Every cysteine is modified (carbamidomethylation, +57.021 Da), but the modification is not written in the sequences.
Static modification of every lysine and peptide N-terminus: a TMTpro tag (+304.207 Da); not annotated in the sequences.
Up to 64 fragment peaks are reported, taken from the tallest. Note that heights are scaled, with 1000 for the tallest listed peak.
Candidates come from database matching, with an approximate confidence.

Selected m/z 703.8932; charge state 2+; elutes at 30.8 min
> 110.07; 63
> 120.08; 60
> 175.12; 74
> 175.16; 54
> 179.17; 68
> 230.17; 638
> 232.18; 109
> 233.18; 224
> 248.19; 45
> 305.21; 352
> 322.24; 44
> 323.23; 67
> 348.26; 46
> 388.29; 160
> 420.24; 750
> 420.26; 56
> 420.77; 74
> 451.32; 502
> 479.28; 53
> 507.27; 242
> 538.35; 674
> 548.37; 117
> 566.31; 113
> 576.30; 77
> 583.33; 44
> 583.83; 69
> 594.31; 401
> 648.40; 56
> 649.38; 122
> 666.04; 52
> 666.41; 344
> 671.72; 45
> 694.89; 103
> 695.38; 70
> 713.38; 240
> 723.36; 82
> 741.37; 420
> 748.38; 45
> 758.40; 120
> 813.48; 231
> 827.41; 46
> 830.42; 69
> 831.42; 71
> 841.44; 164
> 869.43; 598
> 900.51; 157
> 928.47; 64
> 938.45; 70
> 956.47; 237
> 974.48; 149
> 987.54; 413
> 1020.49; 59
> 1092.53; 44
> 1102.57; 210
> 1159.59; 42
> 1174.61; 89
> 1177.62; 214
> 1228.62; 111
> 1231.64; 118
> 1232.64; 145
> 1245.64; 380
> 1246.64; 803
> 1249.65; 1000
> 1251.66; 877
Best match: DSSFQSK
Confidence: 99%
Modifications: only the fixed ones
Precursor error: +1.4 ppm
Matched intensity: 50%
Backbone bonds with an ion: 6 of 6
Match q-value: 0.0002
From protein: DNA polymerase delta catalytic subunit (POLD1, P28340)
Residues: 433-439
Labelled peaks:
> 110.07; 63 (?)
> 120.08; 60 (immonium F)
> 175.12; 74 (?)
> 175.16; 54 (?)
> 179.17; 68 (?)
> 230.17; 638 (?)
> 232.18; 109 (?)
> 233.18; 224 (?)
> 248.19; 45 (?)
> 305.21; 352 (intact tag)
> 322.24; 44 (?)
> 323.23; 67 (?)
> 348.26; 46 (?)
> 388.29; 160 (?)
> 420.24; 750 (b1+)
> 420.26; 56 (?)
> 420.77; 74 (?)
> 451.32; 502 (y1+)
> 479.28; 53 (a2+)
> 507.27; 242 (b2+)
> 538.35; 674 (y2+)
> 548.37; 117 (?)
> 566.31; 113 (a3+)
> 576.30; 77 (b3-H2O+)
> 583.33; 44 (?)
> 583.83; 69 (?)
> 594.31; 401 (b3+)
> 648.40; 56 (y3-H2O+)
> 649.38; 122 (y3-NH3+)
> 666.04; 52 (?)
> 666.41; 344 (y3+)
> 671.72; 45 (?)
> 694.89; 103 (parent-H2O++)
> 695.38; 70 (parent-NH3++)
> 713.38; 240 (a4+)
> 723.36; 82 (b4-H2O+)
> 741.37; 420 (b4+)
> 748.38; 45 (?)
> 758.40; 120 (?)
> 813.48; 231 (y4+)
> 827.41; 46 (?)
> 830.42; 69 (?)
> 831.42; 71 (?)
> 841.44; 164 (a5+)
> 869.43; 598 (b5+)
> 900.51; 157 (y5+)
> 928.47; 64 (a6+)
> 938.45; 70 (b6-H2O+)
> 956.47; 237 (b6+)
> 974.48; 149 (?)
> 987.54; 413 (y6+)
> 1020.49; 59 (?)
> 1092.53; 44 (?)
> 1102.57; 210 (?)
> 1159.59; 42 (?)
> 1174.61; 89 (?)
> 1177.62; 214 (?)
> 1228.62; 111 (?)
> 1231.64; 118 (?)
> 1232.64; 145 (?)
> 1245.64; 380 (?)
> 1246.64; 803 (?)
> 1249.65; 1000 (?)
> 1251.66; 877 (?)

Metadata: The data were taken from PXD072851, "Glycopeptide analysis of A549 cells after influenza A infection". Conditions of this sample: organism: Homo sapiens; influenza A virus; strain: A549; material: cells; fraction: F14. Peptides were generated by digestion with trypsin. The experiment used HCD for fragmentation.